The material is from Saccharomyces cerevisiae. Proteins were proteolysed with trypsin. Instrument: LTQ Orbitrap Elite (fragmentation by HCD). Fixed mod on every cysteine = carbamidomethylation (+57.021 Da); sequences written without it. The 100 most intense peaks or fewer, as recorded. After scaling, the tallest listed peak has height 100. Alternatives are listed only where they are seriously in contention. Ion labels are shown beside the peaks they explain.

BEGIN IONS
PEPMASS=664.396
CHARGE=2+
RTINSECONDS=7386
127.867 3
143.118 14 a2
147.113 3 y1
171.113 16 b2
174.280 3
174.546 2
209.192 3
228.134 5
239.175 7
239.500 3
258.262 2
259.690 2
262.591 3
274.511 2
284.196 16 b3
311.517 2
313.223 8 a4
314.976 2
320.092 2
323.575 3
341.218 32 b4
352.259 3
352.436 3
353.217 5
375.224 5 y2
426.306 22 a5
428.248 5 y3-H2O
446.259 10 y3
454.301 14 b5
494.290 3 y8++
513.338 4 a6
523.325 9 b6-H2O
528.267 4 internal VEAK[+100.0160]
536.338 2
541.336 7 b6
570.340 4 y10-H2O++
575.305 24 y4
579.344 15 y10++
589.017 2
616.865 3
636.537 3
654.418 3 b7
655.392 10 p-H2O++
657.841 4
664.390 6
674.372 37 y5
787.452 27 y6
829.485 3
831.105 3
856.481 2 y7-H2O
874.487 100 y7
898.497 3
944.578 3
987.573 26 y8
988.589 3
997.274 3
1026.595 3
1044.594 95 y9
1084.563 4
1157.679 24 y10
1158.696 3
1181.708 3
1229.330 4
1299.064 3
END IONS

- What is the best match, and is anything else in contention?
  GLLGLSLVEAK[+100.0160]K - 90% / GLLGLSLVEAKK[+100.0160] - 5%

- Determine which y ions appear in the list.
  y1, y2, y3, y4, y5, y6, y7, y8, y9 and y10.